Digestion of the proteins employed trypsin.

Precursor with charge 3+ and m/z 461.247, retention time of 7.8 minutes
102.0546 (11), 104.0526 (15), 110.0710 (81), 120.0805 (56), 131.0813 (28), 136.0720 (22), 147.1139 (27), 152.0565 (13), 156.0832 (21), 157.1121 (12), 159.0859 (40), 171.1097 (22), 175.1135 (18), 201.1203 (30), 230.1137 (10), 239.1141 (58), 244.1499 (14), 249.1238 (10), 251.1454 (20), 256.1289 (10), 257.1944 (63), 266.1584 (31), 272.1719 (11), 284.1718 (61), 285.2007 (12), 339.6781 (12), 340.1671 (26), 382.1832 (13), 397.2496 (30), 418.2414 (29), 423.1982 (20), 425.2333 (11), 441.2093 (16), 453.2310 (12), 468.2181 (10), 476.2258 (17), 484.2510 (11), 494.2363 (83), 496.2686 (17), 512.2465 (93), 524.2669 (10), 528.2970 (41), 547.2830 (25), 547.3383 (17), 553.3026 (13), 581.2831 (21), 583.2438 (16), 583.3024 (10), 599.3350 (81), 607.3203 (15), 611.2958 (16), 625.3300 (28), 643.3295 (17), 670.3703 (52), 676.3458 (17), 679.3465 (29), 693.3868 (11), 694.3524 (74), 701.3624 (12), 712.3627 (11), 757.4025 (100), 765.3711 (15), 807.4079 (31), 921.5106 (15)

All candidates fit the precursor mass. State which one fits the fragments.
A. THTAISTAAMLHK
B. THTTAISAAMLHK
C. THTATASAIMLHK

B, i.e. THTTAISAAMLHK.

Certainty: almost certain
Explained peaks:
| m/z | ion |
|---|---|
| 147.1139 | y1 |
| 284.1718 | y2 |
| 528.2970 | y4 |
| 599.3350 | y5 |
| 670.3703 | y6 |
| 757.4025 | y7 |
| 239.1141 | b2 |
| 441.2093 | b4 |
| 512.2465 | b5 |
| 625.3300 | b6 |
| 712.3627 | b7 |
| 423.1982 | b4-H2O |
| 494.2363 | b5-H2O |
| 607.3203 | b6-H2O |
| 694.3524 | b7-H2O |
| 484.2510 | a5 |
| 230.1137 | internal-SAA |
| 453.2310 | internal-AMLH |
| 104.0526 | imm(M) |
| 110.0710 | imm(H) |